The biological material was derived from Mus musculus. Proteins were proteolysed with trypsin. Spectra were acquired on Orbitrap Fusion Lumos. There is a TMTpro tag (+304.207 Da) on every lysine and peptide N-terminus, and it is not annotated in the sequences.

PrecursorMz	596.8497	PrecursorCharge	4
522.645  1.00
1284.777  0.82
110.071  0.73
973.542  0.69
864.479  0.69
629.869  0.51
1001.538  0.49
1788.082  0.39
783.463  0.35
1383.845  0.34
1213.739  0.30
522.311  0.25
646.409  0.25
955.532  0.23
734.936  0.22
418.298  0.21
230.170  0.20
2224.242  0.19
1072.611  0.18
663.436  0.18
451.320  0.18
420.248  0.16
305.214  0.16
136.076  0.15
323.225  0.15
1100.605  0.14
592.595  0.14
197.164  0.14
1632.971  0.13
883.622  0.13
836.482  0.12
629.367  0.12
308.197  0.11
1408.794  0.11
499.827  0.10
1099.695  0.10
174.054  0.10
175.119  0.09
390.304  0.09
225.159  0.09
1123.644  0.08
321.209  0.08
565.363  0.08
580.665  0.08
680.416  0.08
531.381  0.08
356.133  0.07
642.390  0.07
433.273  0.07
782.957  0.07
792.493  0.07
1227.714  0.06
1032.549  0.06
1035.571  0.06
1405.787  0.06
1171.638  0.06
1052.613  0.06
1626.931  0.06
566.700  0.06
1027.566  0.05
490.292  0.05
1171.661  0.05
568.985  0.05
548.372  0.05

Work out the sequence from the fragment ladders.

Precursor m/z 596.8497, charge 4+, neutral mass 2383.370 Da.

The y ladder begins at 19.018 (water plus a proton) and is read from the C-terminus:
y1 451.320: +432.302 = K(+304.21)
y2 883.622: +432.302 = K(+304.21)
y4 1099.695: +216.073 = a gap (could be D + T, or E + S, in either order)
y5 1213.739: +114.044 = N
y6 1284.777: +71.038 = A
y7 1383.845: +99.068 = V
How far from the last y ion to MH+? 1000.53 = a stretch of undetermined residues

b ions read from the N-terminal end; the starting point is a proton (1.007):
b1 418.298: +417.291 = L/I with the terminal +304.21
b2 531.381: +113.083 = L/I
b3 646.409: +115.028 = D
b 864.479: +218.070 = a gap (could be A + M(+15.99), or M + S, in either order)
b 1001.538: +137.059 = H
b 1100.605: +99.067 = V
b 1171.638: +71.033 = A

Partial sequence: LLD<gap 218.070>HVAN<gap 216.073>KK. Mass does not tell L from I, so L stands for either.

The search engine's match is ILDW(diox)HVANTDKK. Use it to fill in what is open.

218.070 = W(diox) (calculated 218.069)
216.073 = TD (calculated 216.075)
The whole peptide comes to 2383.368 Da, against 2383.370 measured.

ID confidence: 0.90
What each peak is:
451.320	y1
883.622	y2
499.827	y3++
1099.695	y4
1213.739	y5
1284.777	y6
1383.845	y7
418.298	b1
531.381	b2
646.409	b3
864.479	b4
1001.538	b5
1100.605	b6
1171.638	b7
390.304	a1
836.482	a4
973.542	a5
1072.611	a6
592.595	prec-NH3++++
110.071	immonium H
305.214	intact tag